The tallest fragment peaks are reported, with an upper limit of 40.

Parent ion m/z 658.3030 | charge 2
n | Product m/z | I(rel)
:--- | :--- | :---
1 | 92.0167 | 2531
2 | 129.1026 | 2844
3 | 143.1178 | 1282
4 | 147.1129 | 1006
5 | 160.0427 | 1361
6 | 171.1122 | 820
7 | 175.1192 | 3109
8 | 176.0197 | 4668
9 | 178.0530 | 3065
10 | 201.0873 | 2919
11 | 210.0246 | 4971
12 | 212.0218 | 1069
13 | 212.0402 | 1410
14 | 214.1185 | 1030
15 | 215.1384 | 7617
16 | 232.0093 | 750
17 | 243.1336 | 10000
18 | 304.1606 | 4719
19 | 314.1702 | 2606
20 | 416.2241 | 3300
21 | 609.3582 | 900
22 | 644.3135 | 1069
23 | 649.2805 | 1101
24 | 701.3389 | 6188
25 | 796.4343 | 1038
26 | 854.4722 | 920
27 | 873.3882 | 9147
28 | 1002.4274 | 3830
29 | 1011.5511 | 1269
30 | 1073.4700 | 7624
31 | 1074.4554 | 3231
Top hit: LEAEGDGPMGPSR - firm
Molecular formula: C53H86N16O21S | Theoretical neutral mass: 1314.5874 Da | Explained intensity: 59% | Bonds covered: 7 of 12 | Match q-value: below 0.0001 | Protein match: Probable enoyl CoA-hydratase/isomerase (PA3426, Q9HYH9) | Precursor neutral mass: 1314.591 Da
Ions assigned:
b2	243.13
y9	873.39
y11	1073.47
a2	215.14
y7	701.34
y10	1002.43
y4	416.22
y1	175.12
EA internal	201.09
b3	314.17
y6	644.31

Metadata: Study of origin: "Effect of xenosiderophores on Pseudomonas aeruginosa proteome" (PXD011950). This sample is of Pseudomonas aeruginosa PAO1 origin. Sample conditions: strain: PAO1; material: cell lysate; medium: iron-starvation medium. Digested with trypsin. Measurements were performed with Q Exactive as the instrument.